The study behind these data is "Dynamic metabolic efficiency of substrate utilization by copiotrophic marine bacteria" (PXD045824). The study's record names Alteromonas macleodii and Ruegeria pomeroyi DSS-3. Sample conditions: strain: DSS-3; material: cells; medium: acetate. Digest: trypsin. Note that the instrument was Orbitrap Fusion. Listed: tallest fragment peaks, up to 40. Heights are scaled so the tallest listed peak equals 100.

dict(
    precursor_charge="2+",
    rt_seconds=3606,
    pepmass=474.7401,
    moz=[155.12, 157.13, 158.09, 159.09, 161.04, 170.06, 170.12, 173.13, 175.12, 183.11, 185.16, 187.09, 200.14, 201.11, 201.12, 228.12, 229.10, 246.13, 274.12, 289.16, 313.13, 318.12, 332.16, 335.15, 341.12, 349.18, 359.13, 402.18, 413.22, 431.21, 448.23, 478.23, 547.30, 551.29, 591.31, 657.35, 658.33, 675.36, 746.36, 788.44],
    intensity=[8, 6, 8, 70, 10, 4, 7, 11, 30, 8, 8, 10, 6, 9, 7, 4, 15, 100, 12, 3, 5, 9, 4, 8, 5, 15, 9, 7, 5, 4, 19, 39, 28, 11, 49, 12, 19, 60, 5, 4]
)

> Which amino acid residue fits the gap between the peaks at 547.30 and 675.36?
The peaks are 128.06 apart, matching glutamine (Q) with residue mass 128.06.

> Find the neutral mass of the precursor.
947.466 Da, obtained as 2 × (m/z − 1.00728).

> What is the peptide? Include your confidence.
1. C(+57.02)IQVLC(+57.02)R (prob. 99%)

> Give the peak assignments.
158.09 y1-NH3 | 175.12 y1 | 246.13 a2 | 274.12 b2 | 318.12 y2-NH3 | 335.15 y2 | 402.18 b3 | 431.21 y3-NH3 | 448.23 y3 | 547.30 y4 | 658.33 y5-NH3 | 675.36 y5 | 788.44 y6
Probable second peptide in the scan: DGWIESSR, charge 2, m/z 475.22; its peaks: 349.18 y3 | 359.13 b3 | 478.23 y4 | 591.31 y5